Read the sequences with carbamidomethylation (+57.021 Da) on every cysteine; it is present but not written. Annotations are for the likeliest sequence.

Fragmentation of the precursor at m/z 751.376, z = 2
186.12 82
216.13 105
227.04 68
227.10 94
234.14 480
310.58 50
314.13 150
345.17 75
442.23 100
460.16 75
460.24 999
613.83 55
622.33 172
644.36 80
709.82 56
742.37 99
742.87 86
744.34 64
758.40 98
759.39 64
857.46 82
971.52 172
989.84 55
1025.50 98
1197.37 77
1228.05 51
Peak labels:
- 234.14: y2
- 460.24: y4
- 644.36: y6
- 758.40: y7
- 857.46: y8
- 971.52: y9
- 622.33: y12^2
- 744.34: b7
- 216.13: y2-H2O
- 345.17: y3-H2O
- 442.23: y4-H2O
- 613.83: y12-NH3^2
- 1025.50: b10-NH3
- 742.37: parent-H2O^2
- 742.87: parent-NH3^2
- 186.12: int(GK)
- 227.10: int(PE)
- 314.13: int(PES)
Rank 1: EESGKNVNALPESK
Confidence in the match: secure, 99%
Modifications: none | Elemental formula: C62H104N18O25 | Bonds covered: 7 of 13 | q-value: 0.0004 | Stretches of unproven order: S3-K5, A9-L10, P11-E12, S13-K14

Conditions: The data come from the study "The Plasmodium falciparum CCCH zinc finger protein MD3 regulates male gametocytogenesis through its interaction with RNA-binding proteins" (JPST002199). Conditions of this sample: organism: Plasmodium falciparum. Digestion protease: trypsin. Fragmentation used: HCD.